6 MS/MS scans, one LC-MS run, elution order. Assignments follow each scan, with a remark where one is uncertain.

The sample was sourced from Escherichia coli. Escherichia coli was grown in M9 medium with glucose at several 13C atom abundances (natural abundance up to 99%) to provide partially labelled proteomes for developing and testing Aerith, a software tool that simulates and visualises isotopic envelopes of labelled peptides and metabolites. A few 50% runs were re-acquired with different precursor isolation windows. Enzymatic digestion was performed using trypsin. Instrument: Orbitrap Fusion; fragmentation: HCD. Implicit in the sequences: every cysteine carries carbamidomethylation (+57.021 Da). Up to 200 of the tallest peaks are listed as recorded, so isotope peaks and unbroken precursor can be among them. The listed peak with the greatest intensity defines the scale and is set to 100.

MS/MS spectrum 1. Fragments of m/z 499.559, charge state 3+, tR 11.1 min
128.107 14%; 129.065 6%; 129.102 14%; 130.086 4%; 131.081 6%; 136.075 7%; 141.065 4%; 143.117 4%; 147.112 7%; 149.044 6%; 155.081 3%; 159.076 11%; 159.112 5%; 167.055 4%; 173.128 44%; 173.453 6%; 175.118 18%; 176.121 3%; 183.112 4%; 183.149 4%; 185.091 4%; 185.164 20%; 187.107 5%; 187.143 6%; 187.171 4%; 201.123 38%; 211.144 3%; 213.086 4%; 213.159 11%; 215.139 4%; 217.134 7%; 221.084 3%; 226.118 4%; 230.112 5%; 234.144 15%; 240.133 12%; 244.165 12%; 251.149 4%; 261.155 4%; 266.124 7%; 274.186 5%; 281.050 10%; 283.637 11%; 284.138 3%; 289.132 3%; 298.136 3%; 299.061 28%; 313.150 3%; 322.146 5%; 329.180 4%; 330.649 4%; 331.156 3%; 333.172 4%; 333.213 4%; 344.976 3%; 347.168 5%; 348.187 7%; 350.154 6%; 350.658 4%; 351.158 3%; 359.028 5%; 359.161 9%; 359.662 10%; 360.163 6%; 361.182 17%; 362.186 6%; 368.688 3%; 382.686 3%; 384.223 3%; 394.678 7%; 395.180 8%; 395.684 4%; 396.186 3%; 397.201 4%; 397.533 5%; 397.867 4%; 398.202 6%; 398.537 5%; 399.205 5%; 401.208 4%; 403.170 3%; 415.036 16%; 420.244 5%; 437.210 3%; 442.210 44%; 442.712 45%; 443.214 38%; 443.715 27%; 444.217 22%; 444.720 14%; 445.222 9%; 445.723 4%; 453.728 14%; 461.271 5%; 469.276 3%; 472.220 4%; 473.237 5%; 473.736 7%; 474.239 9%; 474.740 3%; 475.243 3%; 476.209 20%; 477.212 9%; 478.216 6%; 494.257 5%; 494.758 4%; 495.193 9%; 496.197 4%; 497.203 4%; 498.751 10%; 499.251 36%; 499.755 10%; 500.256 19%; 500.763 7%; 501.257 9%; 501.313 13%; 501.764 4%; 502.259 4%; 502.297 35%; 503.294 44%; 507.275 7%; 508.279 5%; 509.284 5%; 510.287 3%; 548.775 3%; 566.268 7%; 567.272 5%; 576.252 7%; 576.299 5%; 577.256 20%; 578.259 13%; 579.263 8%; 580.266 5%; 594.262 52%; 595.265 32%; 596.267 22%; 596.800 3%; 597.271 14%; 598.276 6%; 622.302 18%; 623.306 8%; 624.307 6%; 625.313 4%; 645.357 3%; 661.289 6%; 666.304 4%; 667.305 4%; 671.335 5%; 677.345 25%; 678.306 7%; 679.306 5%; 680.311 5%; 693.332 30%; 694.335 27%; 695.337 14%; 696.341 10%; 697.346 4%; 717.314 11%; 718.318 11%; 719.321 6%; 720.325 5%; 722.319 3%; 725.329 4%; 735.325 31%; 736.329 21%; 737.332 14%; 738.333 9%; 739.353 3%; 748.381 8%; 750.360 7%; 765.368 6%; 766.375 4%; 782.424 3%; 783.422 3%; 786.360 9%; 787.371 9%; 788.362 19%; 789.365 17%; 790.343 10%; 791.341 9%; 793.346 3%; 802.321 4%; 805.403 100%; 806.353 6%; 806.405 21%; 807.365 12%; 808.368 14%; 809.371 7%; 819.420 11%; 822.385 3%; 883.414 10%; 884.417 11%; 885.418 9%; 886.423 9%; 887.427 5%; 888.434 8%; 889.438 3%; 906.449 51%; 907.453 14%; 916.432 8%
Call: MLHDM[Oxidation]TGADSSVSK isolated at M+2 (confidence 0.85); or another sequence or form (confidence 0.15)
Ions assigned: y1-H2O (129.102) | y1-NH3 (130.086) | y1 (147.112) | a2 (217.134) | y2 (234.144) | y3 (333.213) | y4 (420.244) | y5 (507.275) | y5 isotope (508.279) | y5 2nd isotope (509.284) | y5 3rd isotope (510.287) | y6 (622.302) | y6 isotope (623.306) | y6 2nd isotope (624.307) | y6 3rd isotope (625.313) | y7 (693.332) | y7 isotope (694.335) | y7 2nd isotope (695.337) | y7 3rd isotope (696.341) | y8 (750.360) | b7 (802.321)

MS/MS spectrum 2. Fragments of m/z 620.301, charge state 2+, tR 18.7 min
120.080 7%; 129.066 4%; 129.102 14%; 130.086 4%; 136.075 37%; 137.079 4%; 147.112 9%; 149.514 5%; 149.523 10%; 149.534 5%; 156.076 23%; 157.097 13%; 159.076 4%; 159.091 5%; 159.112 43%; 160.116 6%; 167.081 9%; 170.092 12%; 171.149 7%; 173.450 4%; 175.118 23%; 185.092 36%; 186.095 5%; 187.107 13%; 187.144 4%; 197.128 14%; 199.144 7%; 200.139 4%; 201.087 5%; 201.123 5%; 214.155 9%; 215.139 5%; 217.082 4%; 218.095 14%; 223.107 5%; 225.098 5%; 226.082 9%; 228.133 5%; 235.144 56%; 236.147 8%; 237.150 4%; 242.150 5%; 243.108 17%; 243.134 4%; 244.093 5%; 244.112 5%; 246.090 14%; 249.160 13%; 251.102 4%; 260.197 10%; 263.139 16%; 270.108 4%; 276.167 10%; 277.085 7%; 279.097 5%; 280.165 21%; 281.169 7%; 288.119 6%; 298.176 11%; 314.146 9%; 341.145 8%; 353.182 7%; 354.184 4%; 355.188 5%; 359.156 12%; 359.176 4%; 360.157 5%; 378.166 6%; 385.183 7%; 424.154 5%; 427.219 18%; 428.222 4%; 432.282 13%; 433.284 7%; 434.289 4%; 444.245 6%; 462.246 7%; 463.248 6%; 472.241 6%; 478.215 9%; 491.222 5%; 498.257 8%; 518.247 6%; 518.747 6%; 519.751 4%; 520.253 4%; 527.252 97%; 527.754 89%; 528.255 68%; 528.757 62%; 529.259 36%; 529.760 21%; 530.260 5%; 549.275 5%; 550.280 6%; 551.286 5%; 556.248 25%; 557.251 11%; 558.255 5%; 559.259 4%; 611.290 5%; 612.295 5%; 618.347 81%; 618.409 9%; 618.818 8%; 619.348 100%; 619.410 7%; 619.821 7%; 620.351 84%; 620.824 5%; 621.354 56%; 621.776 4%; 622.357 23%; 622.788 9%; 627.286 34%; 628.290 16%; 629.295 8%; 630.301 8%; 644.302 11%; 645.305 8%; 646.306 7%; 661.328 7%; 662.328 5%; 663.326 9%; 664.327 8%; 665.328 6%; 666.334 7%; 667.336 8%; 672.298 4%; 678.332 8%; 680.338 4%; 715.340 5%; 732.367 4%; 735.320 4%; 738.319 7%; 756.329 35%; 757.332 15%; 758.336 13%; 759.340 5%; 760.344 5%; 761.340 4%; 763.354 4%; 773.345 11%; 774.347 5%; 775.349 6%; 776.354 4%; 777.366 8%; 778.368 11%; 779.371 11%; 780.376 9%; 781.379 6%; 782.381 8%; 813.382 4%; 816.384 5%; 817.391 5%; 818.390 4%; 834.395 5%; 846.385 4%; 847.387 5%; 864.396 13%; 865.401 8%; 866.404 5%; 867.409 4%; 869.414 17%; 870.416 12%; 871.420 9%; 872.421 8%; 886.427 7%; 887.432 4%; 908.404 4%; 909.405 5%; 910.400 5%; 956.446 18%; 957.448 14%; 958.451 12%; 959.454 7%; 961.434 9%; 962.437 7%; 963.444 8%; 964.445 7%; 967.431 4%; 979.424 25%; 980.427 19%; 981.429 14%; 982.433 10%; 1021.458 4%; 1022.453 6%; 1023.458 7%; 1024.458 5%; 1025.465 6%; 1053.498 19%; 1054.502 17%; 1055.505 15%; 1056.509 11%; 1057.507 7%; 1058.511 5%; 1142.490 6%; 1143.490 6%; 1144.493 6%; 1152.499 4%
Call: SVPSIEAGNAASH (confidence 0.99)
Ions assigned: y1 (156.076) | a2 (159.112) | a2 isotope (160.116) | b2 (187.107) | y2-H2O (225.098) | y2 (243.108) | y2 isotope (244.112) | int(PSI-H2O) (280.165) | int(PSI-H2O) isotope (281.169) | int(PSI) (298.176) | y3 (314.146) | b4-H2O (353.182) | b4-H2O isotope (354.184) | y4 (385.183) | int(PSIE) (427.219) | int(PSIE) isotope (428.222) | int(PSIEA) (498.257) | y11-H2O^2 (518.247) | y11-H2O^2 isotope (518.747) | y11^2 (527.252) | y11^2 isotope (527.754) | y11^2 2nd isotope (528.255) | y11^2 3rd isotope (528.757) | y6 (556.248) | y6 isotope (557.251) | y6 2nd isotope (558.255) | y7 (627.286) | y7 isotope (628.290) | y7 2nd isotope (629.295) | y8-H2O (738.319) | y8 (756.329) | y8 isotope (757.332) | y8 2nd isotope (758.336) | y8 3rd isotope (759.340) | y9 (869.414) | y9 isotope (870.416) | y9 2nd isotope (871.420) | y9 3rd isotope (872.421) | y10 (956.446) | y10 isotope (957.448) | y10 2nd isotope (958.451) | y10 3rd isotope (959.454) | y11 (1053.498) | y11 isotope (1054.502) | y11 2nd isotope (1055.505) | y11 3rd isotope (1056.509)

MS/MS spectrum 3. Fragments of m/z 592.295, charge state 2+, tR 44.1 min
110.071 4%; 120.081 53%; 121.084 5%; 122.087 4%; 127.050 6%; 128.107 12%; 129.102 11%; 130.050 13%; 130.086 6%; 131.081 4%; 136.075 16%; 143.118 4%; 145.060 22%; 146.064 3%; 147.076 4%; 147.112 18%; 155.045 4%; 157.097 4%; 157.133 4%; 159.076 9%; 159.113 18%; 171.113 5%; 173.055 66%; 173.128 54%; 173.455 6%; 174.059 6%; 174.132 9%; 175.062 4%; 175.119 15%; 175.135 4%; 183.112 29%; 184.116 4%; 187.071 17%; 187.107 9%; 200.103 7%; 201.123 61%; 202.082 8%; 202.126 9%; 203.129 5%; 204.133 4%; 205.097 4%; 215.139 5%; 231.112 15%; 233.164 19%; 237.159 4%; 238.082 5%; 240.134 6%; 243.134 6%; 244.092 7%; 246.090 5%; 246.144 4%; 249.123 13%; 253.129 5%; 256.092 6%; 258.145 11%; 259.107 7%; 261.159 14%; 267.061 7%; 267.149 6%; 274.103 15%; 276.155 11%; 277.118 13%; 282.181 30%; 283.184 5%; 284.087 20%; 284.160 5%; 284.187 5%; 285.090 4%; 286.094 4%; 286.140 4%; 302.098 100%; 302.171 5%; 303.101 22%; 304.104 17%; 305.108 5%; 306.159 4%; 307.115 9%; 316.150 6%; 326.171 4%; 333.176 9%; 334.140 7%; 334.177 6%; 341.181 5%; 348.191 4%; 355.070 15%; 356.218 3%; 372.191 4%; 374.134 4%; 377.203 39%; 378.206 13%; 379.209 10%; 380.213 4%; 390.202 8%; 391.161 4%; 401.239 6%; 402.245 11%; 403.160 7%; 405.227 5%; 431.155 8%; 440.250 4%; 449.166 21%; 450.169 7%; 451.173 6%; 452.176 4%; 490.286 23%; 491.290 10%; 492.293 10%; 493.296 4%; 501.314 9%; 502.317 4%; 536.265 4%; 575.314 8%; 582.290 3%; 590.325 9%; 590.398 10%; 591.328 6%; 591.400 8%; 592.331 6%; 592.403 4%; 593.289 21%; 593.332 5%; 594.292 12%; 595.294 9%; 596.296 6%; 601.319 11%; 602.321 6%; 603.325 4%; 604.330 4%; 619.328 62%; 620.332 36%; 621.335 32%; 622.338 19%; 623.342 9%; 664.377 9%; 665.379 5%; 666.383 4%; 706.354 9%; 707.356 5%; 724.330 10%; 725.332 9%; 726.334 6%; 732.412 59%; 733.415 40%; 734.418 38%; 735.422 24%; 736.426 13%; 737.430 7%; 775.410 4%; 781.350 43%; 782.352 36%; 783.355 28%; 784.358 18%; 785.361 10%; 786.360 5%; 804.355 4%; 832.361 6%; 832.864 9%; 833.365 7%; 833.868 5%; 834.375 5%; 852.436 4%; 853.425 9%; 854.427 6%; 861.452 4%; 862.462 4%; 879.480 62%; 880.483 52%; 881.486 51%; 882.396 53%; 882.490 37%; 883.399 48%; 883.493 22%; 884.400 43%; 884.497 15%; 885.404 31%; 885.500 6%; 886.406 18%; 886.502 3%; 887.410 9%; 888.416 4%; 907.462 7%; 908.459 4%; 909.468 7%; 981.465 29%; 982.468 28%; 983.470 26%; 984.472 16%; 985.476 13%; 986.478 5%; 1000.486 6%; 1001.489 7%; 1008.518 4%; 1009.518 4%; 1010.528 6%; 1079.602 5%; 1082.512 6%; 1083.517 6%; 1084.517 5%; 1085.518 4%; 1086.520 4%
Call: EFDQYVNLR (confidence 0.65); or another sequence or form (confidence 0.35)
Ions assigned: imm(F) (120.081) | imm(F) isotope (121.084) | imm(Y) (136.075) | y1 (175.119) | a2 (249.123) | b2-H2O (259.107) | b2 (277.118) | b3-H2O (374.134) | y3 (402.245) | y4 (501.314) | y4 isotope (502.317) | y5 (664.377) | y5 isotope (665.379) | y5 2nd isotope (666.383) | y6-NH3 (775.410) | y7 (907.462) | y7 isotope (908.459)

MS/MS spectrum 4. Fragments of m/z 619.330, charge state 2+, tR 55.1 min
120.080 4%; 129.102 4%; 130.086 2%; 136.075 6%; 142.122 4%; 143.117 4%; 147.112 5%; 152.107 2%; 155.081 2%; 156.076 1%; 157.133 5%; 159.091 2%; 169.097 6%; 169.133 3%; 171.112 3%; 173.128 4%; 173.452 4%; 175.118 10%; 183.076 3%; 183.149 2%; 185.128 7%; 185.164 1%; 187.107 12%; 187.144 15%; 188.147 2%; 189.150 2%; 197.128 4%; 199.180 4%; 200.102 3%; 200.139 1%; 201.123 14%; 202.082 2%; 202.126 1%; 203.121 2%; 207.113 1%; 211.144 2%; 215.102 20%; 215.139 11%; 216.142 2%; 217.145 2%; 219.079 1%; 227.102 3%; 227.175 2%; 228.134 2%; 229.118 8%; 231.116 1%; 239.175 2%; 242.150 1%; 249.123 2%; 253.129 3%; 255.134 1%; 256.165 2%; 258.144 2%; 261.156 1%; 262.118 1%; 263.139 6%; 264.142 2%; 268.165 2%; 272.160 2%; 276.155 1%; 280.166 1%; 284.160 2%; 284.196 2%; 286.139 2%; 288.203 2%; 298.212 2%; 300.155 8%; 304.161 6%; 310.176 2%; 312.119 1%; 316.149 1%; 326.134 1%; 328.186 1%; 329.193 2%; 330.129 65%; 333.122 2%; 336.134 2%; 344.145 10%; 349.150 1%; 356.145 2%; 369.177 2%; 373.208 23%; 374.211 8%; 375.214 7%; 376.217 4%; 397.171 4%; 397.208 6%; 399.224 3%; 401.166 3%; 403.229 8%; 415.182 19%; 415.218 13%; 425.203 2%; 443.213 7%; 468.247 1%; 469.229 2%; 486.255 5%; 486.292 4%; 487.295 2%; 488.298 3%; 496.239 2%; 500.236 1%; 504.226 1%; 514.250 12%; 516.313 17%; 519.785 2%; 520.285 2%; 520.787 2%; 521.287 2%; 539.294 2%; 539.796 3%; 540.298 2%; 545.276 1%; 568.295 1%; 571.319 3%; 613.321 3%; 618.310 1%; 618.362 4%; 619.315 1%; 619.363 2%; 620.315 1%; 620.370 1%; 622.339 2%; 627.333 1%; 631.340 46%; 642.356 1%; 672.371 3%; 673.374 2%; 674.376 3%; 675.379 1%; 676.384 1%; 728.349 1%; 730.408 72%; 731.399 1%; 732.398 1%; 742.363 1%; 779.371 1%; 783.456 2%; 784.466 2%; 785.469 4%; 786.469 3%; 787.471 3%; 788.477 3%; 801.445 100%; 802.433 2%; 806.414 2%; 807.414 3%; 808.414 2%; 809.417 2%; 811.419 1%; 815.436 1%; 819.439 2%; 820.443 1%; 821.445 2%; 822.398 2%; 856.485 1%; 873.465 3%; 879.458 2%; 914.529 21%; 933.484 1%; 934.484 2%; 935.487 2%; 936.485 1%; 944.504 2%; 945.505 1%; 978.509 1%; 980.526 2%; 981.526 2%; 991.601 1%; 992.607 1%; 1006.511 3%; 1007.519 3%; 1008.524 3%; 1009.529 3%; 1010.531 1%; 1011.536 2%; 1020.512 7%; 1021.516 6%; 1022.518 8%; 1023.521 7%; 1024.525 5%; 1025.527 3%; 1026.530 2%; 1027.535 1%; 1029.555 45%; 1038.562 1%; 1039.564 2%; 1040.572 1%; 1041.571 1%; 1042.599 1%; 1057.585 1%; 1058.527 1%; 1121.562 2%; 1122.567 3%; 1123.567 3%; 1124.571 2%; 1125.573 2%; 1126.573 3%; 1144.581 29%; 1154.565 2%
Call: LTSNFWLPEK isolated at M+3 (confidence 0.90)
Ions assigned: imm(F) (120.080) | y1-H2O (129.102) | y1-NH3 (130.086) | y1 (147.112) | imm(W) (159.091) | a2 (187.144) | a2 isotope (188.147) | b2-H2O (197.128) | b2 (215.139) | b2 isotope (216.142) | y2-H2O (258.144) | y2 (276.155) | b3-H2O (284.160) | int(SNF) (349.150) | y3 (373.208) | y3 isotope (374.211) | y4 (486.292) | y4 isotope (487.295) | b5-H2O (545.276) | y5 (672.371) | y5 isotope (673.374) | y5 2nd isotope (674.376) | y5 3rd isotope (675.379) | y6 (819.439) | y6 isotope (820.443) | y6 2nd isotope (821.445) | y7 (933.484) | y7 isotope (934.484) | y7 2nd isotope (935.487) | y7 3rd isotope (936.485) | y8 (1020.512) | y8 isotope (1021.516) | y8 2nd isotope (1022.518) | y8 3rd isotope (1023.521) | y9 (1121.562) | y9 isotope (1122.567) | y9 2nd isotope (1123.567) | y9 3rd isotope (1124.571)

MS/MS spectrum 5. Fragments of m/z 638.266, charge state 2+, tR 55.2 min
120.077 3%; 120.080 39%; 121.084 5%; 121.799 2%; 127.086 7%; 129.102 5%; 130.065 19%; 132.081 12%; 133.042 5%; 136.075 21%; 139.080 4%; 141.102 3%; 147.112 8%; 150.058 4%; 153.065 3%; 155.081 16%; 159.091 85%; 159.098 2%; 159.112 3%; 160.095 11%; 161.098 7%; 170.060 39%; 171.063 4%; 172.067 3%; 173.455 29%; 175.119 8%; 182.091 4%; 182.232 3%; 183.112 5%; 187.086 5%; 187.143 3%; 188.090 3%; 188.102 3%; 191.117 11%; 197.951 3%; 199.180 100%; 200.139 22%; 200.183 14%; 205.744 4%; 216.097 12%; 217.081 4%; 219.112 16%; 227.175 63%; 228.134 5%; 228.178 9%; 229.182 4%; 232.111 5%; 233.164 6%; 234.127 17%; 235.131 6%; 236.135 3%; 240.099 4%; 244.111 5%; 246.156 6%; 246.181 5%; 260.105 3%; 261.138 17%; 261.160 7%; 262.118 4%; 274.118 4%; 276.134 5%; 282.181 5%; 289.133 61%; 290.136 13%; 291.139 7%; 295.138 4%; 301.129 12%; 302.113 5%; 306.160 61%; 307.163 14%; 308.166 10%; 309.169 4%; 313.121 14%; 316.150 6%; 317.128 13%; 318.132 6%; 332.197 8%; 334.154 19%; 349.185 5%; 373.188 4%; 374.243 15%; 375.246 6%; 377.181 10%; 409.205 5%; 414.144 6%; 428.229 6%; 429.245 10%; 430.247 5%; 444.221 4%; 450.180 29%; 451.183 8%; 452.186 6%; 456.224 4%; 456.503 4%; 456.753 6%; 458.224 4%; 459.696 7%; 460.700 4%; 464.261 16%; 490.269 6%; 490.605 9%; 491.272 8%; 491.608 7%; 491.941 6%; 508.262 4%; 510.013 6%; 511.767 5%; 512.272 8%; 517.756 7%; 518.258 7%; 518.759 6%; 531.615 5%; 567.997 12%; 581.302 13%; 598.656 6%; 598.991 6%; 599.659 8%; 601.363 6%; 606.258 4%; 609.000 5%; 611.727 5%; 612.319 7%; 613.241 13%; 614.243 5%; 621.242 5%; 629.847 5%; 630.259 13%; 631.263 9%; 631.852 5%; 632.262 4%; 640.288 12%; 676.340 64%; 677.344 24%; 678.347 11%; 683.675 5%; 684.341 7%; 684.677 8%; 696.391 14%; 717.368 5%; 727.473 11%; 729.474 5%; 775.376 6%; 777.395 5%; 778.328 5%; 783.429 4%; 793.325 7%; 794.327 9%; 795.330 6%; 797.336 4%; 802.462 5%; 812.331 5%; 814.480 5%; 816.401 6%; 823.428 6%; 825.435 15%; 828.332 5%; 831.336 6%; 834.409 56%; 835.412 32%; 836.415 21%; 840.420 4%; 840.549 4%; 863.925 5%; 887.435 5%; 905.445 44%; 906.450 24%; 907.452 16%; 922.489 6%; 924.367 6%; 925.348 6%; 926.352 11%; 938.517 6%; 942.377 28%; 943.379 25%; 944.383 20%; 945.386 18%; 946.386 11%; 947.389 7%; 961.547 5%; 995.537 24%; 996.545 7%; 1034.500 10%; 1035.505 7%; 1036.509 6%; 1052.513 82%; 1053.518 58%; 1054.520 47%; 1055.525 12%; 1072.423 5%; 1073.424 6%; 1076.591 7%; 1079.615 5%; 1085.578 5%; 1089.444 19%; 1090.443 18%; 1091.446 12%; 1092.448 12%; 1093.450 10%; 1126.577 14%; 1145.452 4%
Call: WFNTNYHYM (confidence 0.90)
Ions assigned: imm(F) (120.080) | imm(F) isotope (121.084) | imm(Y) (136.075) | y1 (150.058) | imm(W) (159.091) | imm(W) isotope (160.095) | a2 (306.160) | a2 isotope (307.163) | y2 (313.121) | b2 (334.154) | y3 (450.180) | y3 isotope (451.183) | y4 (613.241) | y4 isotope (614.243) | y6 (828.332) | y7-H2O (924.367) | y7-NH3 (925.348) | y7 (942.377) | y7 isotope (943.379) | y7 2nd isotope (944.383) | y7 3rd isotope (945.386) | y8-NH3 (1072.423) | y8-NH3 isotope (1073.424) | y8 (1089.444) | y8 isotope (1090.443) | y8 2nd isotope (1091.446) | y8 3rd isotope (1092.448)

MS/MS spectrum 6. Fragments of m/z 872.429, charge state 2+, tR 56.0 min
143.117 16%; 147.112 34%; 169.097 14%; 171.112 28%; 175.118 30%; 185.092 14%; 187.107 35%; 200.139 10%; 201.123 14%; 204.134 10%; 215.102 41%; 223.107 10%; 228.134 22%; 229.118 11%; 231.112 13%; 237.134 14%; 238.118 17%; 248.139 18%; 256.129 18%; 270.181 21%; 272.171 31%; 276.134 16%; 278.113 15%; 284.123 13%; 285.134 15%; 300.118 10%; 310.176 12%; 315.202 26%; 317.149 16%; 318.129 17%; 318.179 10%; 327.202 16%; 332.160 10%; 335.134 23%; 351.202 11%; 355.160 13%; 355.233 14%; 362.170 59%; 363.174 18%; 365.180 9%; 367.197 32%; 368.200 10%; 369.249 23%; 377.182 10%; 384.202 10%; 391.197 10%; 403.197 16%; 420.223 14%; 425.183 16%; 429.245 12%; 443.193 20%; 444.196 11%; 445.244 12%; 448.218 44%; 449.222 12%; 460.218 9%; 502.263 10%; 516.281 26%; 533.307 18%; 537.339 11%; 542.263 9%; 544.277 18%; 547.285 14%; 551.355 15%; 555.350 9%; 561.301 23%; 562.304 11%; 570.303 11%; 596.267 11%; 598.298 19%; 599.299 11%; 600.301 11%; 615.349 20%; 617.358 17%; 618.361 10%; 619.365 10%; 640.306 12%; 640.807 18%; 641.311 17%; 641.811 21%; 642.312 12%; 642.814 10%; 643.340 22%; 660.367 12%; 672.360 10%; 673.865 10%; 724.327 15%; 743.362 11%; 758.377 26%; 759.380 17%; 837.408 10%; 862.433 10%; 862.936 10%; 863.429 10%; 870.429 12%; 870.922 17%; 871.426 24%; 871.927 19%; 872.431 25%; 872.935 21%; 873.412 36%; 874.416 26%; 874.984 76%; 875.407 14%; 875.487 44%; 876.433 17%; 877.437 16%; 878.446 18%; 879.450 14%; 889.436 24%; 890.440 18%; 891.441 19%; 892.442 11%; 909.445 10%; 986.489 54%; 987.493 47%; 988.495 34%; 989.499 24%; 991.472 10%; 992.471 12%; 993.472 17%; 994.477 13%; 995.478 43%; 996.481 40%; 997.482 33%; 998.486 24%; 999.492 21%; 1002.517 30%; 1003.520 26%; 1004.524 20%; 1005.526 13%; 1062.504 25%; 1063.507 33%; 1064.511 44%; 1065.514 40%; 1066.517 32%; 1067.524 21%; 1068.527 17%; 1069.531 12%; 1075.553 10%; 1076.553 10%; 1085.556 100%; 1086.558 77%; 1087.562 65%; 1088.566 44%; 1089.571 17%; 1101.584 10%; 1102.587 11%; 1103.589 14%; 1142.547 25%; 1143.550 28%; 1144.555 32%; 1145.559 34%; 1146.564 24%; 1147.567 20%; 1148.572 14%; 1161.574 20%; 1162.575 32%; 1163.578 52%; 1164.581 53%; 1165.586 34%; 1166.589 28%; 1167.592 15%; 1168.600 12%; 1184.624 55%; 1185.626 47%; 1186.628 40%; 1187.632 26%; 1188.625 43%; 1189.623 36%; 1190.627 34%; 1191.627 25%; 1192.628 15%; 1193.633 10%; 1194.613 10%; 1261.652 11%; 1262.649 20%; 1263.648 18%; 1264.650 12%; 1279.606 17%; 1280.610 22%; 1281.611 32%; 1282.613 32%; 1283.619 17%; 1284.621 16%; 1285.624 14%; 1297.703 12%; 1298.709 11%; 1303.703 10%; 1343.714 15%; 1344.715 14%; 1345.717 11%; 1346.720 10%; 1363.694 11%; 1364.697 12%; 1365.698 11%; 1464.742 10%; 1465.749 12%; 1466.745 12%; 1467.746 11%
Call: no reliable match